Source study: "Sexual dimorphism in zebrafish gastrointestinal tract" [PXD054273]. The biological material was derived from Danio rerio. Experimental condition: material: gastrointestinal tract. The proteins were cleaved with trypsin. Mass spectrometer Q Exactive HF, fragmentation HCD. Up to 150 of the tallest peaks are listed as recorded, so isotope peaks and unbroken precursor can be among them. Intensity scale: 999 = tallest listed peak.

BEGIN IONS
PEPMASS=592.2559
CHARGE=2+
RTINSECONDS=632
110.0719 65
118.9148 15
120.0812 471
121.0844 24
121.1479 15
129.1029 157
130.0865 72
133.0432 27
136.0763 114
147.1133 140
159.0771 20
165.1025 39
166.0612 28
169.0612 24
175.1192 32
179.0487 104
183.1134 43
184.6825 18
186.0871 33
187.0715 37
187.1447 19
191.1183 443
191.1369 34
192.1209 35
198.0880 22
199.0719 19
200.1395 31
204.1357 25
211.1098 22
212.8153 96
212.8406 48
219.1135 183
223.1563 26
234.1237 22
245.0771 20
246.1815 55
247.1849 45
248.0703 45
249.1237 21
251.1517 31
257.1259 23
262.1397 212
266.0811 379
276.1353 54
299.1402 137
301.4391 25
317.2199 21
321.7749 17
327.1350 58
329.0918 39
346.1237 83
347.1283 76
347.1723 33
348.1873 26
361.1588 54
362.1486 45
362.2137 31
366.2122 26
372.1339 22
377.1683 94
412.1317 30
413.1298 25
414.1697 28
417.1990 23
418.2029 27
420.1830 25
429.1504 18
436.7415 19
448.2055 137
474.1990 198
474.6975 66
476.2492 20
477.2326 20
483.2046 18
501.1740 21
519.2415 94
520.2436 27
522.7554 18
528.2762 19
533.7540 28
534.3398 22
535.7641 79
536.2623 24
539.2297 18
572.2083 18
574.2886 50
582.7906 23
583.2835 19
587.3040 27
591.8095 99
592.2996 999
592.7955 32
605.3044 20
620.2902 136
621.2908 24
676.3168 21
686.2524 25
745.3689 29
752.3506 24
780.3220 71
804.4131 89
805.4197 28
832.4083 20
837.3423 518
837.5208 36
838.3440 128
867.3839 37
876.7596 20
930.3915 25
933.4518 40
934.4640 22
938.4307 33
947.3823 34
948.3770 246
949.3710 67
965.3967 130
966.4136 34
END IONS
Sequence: AFQGC[Carbamidomethyl]TAADDK (very high, 99%)
Modified residues: carbamidomethylation on C5
Elemental formula: C48H74N14O19S
Theoretical neutral mass: 1182.4975 Da
Precursor mass error: -0.2 ppm
Explained intensity: 47%
Bond coverage: 9 of 10
Source protein: GTPase-activating protein and VPS9 domain-containing protein 1 (gapvd1, A0A8M3B237)
Taxon: Danio rerio
Residues whose order the peaks leave open: A1-F2
Identified fragments: 120.08 (F immonium) | 121.08 (F immonium M+1) | 129.10 (y1-H2O) | 130.09 (y1-NH3) | 133.04 (C(cam) immonium) | 147.11 (y1) | 159.08 (AD-CO internal) | 186.09 (QG internal) | 187.07 (AD internal) | 191.12 (a2) | 192.12 (a2 M+1) | 219.11 (b2) | 262.14 (y2) | 276.14 (FQ internal) | 347.17 (b3) | 377.17 (y3) | 448.21 (y4) | 474.20 (y9-H2O++) | 474.70 (y9-H2O++ M+1) | 483.20 (y9++) | 519.24 (y5) | 520.24 (y5 M+1) | 620.29 (y6) | 621.29 (y6 M+1) | 780.32 (y7) | 837.34 (y8) | 838.34 (y8 M+1) | 947.38 (y9-H2O) | 948.38 (y9-NH3) | 965.40 (y9)